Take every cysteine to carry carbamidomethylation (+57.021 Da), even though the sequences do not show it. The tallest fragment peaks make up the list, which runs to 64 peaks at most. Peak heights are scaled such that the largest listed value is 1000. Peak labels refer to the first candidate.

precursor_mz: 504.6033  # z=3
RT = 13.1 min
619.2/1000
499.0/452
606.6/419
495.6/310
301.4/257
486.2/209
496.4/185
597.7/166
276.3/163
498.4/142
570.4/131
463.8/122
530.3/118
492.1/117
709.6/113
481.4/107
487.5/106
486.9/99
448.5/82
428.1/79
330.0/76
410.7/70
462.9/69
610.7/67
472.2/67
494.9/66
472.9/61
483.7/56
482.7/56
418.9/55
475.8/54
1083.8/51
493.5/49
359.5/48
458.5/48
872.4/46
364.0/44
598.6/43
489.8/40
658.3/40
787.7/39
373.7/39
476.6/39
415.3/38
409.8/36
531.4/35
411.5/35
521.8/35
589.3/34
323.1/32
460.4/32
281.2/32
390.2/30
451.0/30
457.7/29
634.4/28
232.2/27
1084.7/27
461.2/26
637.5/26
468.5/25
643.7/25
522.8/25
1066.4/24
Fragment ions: b2 276.3 | y3 301.4 | y6++ 330.0 | b6++ 364.0 | b8++ 492.1 | prec-H2O+++ 499.0 | y5 530.3 | y5 isotope 531.4 | y10++ or a5 570.4 | b10-H2O++ 597.7 | b10++ 606.6 | y11++ 619.2 | y6 658.3 | b6-NH3 709.6 | b9 1083.8 | b9 isotope 1084.7
Assignment: KFPPQQQQTQPGK (prob. 0.99)
Mods: none | Mass error: -0.8 ppm

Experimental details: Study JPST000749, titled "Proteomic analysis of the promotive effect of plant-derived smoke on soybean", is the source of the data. Protein extraction and digestion followed by LC-MS/MS on an LTQ Orbitrap. The sample: organism: Glycine max (soybean). Protease: trypsin. Source instrument: LTQ Orbitrap. Expect fragment mass errors of up to 0.5 m/z.